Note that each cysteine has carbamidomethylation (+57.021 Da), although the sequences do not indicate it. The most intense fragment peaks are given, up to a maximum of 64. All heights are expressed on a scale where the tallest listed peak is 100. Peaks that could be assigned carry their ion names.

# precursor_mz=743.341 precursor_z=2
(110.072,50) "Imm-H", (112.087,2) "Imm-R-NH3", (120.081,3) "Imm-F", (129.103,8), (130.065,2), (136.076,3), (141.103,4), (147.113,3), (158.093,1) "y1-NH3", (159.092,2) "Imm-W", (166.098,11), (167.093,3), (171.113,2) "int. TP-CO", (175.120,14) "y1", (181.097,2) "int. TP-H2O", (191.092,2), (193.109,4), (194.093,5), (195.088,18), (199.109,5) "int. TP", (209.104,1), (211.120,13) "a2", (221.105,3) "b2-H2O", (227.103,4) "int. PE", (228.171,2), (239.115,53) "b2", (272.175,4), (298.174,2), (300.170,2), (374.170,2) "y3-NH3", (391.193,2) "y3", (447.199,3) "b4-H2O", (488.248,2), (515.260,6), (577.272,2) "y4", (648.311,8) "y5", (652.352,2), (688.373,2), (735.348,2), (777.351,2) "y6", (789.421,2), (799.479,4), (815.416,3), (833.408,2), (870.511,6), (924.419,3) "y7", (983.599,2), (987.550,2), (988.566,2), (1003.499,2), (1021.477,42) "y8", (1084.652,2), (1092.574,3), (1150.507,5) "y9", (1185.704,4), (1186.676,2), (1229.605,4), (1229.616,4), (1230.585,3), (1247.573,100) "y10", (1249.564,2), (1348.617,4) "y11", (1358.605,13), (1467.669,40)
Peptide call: HTPEPFEAWSER
Est. probability: 99%
Mods: none
Molecular formula: C67H92N18O21
Monoisotopic mass: 1484.6684 Da
Backbone bonds with an ion: 10 of 11
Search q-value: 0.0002
Species: Streptomyces rimosus
Stretches of unproven order: S10-E11

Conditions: Material from Streptomyces rimosus subsp. rimosus was analysed. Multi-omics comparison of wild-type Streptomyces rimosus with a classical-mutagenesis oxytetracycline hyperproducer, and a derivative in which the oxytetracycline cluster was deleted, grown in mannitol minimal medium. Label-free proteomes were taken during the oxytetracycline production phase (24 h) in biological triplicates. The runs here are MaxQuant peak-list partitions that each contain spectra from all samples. Experimental condition: material: cells. Cleaved with trypsin. Mass spectrometer used: Q Exactive HF. Fragment m/z values are singly charged equivalents where a charge could be assigned, and as recorded otherwise.